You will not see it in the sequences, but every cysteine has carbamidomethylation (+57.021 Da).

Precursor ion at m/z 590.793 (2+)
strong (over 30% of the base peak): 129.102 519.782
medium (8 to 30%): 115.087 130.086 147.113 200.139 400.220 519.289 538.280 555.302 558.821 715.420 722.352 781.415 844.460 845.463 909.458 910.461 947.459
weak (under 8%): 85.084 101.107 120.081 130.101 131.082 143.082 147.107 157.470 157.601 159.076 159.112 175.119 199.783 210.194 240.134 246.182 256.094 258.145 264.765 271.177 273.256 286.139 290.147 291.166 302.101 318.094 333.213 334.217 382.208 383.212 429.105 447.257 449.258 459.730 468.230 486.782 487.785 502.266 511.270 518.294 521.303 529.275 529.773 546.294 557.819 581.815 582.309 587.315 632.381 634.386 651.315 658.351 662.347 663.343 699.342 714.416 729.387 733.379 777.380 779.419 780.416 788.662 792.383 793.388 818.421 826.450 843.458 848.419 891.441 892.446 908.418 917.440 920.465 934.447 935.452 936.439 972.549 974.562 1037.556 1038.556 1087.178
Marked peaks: 147.113: y1 | 291.166: y3 | 382.208: y7++ | 910.461: y8 | 793.388: b6 | 947.459: b8 | 129.102: y1-H2O | 130.086: y1-NH3 | 892.446: y8-H2O | 581.815: prec-H2O++ | 101.107: imm(K) | 120.081: imm(F)
Suggested sequence: [Acetyl]-DLFFEVPGSK 90%
Mods: acetylation on the N-terminus; Chemical formula: C56H81N11O17; Intensity explained: 32%; Bond coverage: 6 of 9; Stretches of unproven order: D1-L2, F4-V6

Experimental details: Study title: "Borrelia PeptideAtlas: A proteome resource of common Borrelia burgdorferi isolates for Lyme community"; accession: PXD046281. The sample is from Borreliella burgdorferi. Conditions of this sample: run type: fraction series; strain: B31-5A4; extract: total proteome, high pH reversed-phase fractionation; fraction: fraction 1.